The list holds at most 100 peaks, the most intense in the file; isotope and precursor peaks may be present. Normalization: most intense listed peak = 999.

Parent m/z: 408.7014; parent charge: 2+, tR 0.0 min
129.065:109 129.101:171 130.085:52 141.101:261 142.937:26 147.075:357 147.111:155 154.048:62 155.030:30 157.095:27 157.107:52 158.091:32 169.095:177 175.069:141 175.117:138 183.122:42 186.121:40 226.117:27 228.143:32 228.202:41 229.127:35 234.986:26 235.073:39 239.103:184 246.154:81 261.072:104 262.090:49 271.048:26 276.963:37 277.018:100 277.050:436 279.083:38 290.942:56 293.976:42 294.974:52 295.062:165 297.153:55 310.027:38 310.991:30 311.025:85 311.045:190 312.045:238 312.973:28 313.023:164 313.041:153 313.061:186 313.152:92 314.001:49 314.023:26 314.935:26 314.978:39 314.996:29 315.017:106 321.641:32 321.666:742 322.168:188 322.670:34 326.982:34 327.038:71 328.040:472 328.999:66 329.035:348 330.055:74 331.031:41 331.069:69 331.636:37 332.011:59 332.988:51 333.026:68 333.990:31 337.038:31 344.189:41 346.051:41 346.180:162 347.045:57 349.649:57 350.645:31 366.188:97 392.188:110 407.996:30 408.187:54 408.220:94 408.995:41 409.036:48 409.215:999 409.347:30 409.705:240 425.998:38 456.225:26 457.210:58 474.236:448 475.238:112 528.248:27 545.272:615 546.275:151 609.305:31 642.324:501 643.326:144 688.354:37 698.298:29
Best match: SSPAQGNR, probability 0.99
Modified residues: none
Molecular formula: C31H53N13O13
Theoretical neutral mass: 815.3886 Da
Explained intensity: 35%
Protein's organism: Homo sapiens
Residues whose order the peaks leave open: G6-N7
Ion assignments: 321.67 y6(2+), 545.27 y5, 642.32 y6, 474.24 y4, 147.08 a2, 322.17 y6(2+)+i, 346.18 y3, 546.28 y5+i, 643.33 y6+i, 175.07 b2, 175.12 y1, 475.24 y4+i, 313.15 y6-NH3(2+), 457.21 y4-NH3, 297.15 PAQ internal, 157.11 y1-H2O, 322.67 y6(2+)+2i, 158.09 y1-NH3, 528.25 y5-NH3, 456.23 y4-H2O

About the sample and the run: Source organism: Homo sapiens. The study asks how acute myeloid leukemia cells become resistant to venetoclax and gilteritinib, with RAS pathway stimulation as the suspected cause. Kinome profiling by multiplexed kinase inhibitor bead enrichment compared MOLM-14 cells with wild type or G12C-mutant NRAS, either treatment-naive or venetoclax resistant. The sample: strain: MOLM-14; material: cells; genotype: NRAS G12C; extract: multiplexed kinase inhibitor bead enrichment. enzyme=trypsin. Instrument and fragmentation method: Q Exactive HF, HCD.